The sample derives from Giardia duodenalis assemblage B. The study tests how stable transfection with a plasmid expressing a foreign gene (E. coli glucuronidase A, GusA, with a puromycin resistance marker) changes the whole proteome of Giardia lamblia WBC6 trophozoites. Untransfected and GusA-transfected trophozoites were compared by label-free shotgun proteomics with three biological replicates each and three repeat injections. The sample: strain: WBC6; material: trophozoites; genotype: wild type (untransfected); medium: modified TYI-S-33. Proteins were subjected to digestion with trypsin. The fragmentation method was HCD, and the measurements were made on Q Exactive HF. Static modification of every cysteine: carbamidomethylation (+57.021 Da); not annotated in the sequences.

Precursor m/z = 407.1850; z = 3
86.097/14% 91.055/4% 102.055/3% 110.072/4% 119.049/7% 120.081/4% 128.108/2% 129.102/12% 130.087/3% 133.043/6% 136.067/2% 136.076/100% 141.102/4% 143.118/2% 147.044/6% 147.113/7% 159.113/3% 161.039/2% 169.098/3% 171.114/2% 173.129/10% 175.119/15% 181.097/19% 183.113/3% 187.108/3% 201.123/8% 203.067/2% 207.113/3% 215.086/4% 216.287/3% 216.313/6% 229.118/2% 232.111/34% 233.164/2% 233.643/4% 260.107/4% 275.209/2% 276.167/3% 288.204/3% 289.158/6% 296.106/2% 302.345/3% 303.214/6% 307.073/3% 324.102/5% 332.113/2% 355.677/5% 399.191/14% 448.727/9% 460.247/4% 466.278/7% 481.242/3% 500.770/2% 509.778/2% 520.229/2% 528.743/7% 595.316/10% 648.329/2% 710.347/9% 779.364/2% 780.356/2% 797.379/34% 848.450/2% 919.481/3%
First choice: YCVSDEYKR
Conf.: 0.99
Modified residues: only the fixed ones | Chemical formula: C52H78N14O18S | Calculated mass: 1218.5339 Da | Mass error: -0.6 ppm | Backbone bonds with an ion: 8 of 8 | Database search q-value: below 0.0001 | Source protein: Arginine deiminase (QR46_0147, A0A132P0G3) | Location: 117-125 | Measured neutral mass: 1218.533 Da | Order not shown by the fragments: none
Peak identities: [(175.119, "y1"), (303.214, "y2"), (466.278, "y3"), (233.643, "y3++"), (595.316, "y4"), (710.347, "y5"), (355.677, "y5++"), (797.379, "y6"), (399.191, "y6++"), (448.727, "y7++"), (528.743, "y8++"), (324.102, "b2"), (289.158, "y4-H2O++"), (779.364, "y6-H2O"), (780.356, "y6-NH3"), (520.229, "y8-NH3++"), (296.106, "a2"), (159.113, "internal-VS-CO"), (169.098, "internal-VS-H2O"), (187.108, "internal-VS"), (203.067, "internal-SD"), (232.111, "internal-CV-CO"), (260.107, "internal-CV"), (102.055, "Imm-E"), (133.043, "Imm-C(cam)"), (136.076, "Imm-Y")]